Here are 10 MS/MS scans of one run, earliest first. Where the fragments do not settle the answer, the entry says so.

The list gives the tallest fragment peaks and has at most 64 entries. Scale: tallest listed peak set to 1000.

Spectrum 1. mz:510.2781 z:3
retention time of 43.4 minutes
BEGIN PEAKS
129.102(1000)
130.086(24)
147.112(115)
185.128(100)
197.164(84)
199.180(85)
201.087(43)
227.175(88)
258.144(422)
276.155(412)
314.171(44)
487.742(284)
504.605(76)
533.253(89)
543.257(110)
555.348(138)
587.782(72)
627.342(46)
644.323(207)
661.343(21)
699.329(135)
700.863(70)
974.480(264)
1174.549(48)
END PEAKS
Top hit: KLIAEPTDKAADEK - 99%
Labelled peaks:
y1	147.112
y2	276.155
y5	533.253
y6	661.343
y9	974.480
y9^2+	487.742
y11	1174.549
y11^2+	587.782
y12^2+	644.323
y13^2+	700.863
b5	555.348
b12^2+	627.342
y1-H2O	129.102
y1-NH3	130.086
y2-H2O	258.144
y10-H2O^2+	543.257
precursor-NH3^3+	504.605
internal-IA	185.128
internal-LI-CO	199.180
internal-AE	201.087
internal-LI	227.175
internal-IAE	314.171

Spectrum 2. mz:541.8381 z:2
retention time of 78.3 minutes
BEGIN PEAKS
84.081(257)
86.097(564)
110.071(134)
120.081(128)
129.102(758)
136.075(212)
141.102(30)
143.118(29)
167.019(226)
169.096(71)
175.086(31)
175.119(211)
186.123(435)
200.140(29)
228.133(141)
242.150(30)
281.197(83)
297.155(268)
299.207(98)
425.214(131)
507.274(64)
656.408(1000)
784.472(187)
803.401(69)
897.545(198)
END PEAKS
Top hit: GKLQPGITLR - 90%
Labelled peaks:
y1	175.119
y6	656.408
y7	784.472
y8	897.545
b2	186.123
b3	299.207
b2-NH3	169.096
b3-H2O	281.197
internal-LQ	242.150
imm(K-NH3)	84.081
imm(L/I)	86.097

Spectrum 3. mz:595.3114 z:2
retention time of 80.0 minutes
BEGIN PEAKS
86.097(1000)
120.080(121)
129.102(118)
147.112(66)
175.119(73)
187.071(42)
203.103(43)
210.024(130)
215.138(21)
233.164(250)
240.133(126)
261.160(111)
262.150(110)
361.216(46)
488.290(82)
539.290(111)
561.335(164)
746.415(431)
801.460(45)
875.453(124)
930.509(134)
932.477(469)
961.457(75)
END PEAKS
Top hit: GSLGEGQSLVSR - 99%
Labelled peaks:
y1	175.119
y2	262.150
y3	361.216
y5	561.335
y7	746.415
y8	875.453
y9	932.477
b3-H2O	240.133
internal-GE	187.071
imm(L/I)	86.097

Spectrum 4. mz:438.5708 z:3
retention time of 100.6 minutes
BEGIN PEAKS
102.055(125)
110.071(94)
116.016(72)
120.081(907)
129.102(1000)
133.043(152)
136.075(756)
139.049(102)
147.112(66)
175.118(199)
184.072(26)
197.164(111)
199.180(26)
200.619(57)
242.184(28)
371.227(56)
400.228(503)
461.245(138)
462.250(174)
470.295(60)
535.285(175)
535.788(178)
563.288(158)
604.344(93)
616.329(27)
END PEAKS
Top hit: KIAQYFYPQR - 99%
Labelled peaks:
y1	175.118
y3	400.228
y3^2+	200.619
y4	563.288
b2	242.184
b5	604.344
imm(F)	120.081
imm(Y)	136.075

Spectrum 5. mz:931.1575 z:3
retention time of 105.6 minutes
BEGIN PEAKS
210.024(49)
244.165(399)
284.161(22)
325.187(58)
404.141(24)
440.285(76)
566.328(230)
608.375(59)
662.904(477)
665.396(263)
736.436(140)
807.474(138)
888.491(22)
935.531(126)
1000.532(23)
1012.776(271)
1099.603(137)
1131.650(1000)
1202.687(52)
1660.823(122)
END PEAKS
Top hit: STINTGKLNAVSSGGDSAPVQAAGPAPVPK - 90%
Labelled peaks:
y2	244.165
y4	440.285
y6	608.375
y7	665.396
y8	736.436
y9	807.474
y10	935.531
y12	1131.650
y12^2+	566.328
y13	1202.687
b10	1000.532
b11	1099.603
b18	1660.823
b3-H2O	284.161
internal-PVQ	325.187

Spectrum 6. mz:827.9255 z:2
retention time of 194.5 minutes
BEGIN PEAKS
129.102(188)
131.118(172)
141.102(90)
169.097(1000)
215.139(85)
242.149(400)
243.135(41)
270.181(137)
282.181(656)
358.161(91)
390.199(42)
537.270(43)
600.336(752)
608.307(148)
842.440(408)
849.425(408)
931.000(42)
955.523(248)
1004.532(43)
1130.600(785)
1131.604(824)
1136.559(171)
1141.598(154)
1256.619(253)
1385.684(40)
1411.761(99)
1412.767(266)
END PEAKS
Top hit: GVLEDWLNQPENLK - 90%
Labelled peaks:
y5	600.336
y7	842.440
y8	955.523
y9	1141.598
y10	1256.619
y11	1385.684
b3	270.181
a2	129.102
internal-LED	358.161

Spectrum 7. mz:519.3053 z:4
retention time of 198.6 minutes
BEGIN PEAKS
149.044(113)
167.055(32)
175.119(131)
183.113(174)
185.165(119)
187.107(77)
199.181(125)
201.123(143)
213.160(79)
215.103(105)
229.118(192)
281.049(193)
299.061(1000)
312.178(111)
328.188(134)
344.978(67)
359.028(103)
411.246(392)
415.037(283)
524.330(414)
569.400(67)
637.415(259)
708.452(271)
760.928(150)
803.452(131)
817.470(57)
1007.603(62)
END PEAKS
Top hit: LDVLINGDKVDALALIVHR - 99%
Labelled peaks:
y1	175.119
y2	312.178
y3	411.246
y4	524.330
y5	637.415
y6	708.452
y9	1007.603
y14^2+	760.928
y15^2+	817.470
b2	229.118
b3	328.188
a2	201.123
internal-VL-CO	185.165
internal-DV-CO	187.107
internal-VL	213.160
internal-DV	215.103

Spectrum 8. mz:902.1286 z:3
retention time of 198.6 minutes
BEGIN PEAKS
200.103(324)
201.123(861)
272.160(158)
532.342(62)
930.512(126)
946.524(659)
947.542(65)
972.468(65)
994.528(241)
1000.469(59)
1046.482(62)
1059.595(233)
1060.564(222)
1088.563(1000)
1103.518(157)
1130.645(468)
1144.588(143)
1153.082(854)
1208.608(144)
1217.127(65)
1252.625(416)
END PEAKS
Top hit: SLAQEGMEDLDSKAVALGIEDAVSKK - 90%
Labelled peaks:
y5	532.342
y9	946.524
y10	1059.595
y11	1130.645
y19^2+	994.528
y21^2+	1088.563
y22^2+	1153.082
y23^2+	1217.127
y24^2+	1252.625
b2	201.123
b3	272.160
y22-NH3^2+	1144.588
y23-NH3^2+	1208.608
internal-AQ	200.103

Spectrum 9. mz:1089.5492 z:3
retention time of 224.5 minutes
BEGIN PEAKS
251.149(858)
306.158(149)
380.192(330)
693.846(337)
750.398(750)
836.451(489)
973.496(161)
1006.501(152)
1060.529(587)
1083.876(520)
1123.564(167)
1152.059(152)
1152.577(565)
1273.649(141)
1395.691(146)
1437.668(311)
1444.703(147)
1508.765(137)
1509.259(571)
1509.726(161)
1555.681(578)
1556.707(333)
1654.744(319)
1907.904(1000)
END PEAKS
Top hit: LHETLQELGHLDLIVC(cam)GFMSHSSVSTTVR - 75%; alternatively LHETLQELGHLDIIVC(cam)GFMSHSSVSTTVR - 10%
Leucine and isoleucine cannot be told apart here.
Labelled peaks, taking the likeliest candidate:
y8	836.451
y9	973.496
y10	1060.529
y13	1395.691
y14	1555.681
y15	1654.744
y20^2+	1123.564
y21^2+	1152.059
y27^2+	1508.765
b2	251.149
b3	380.192
b12^2+	693.846
b13^2+	750.398
precursor-NH3^3+	1083.876

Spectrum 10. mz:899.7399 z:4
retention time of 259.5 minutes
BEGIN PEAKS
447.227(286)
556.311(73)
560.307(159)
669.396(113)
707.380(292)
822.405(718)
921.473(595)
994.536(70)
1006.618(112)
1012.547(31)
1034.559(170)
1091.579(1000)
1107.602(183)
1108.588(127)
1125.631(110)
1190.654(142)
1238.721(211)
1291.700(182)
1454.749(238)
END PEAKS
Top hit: MTPLLLQQSIILFQDTSLVYTVGLVDFLNSAR - 90%
Labelled peaks:
y4	447.227
y5	560.307
y6	707.380
y7	822.405
y8	921.473
y9	1034.559
y10	1091.579
y11	1190.654
y12	1291.700
y13	1454.749
b5	556.311
b6	669.396
b9	1012.547
b10	1125.631
b11	1238.721
b9-H2O	994.536
b10-H2O	1107.602
b10-NH3	1108.588

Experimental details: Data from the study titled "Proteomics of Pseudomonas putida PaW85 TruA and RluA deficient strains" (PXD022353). This one is from Pseudomonas putida KT2440. Sample details: strain: PaW85 (KT2440 isogenic); material: whole cells; genotype: rluA deletion; medium: M9 glucose + casamino acids; time: mid-log phase. Digested with trypsin. Recorded on LTQ Orbitrap XL.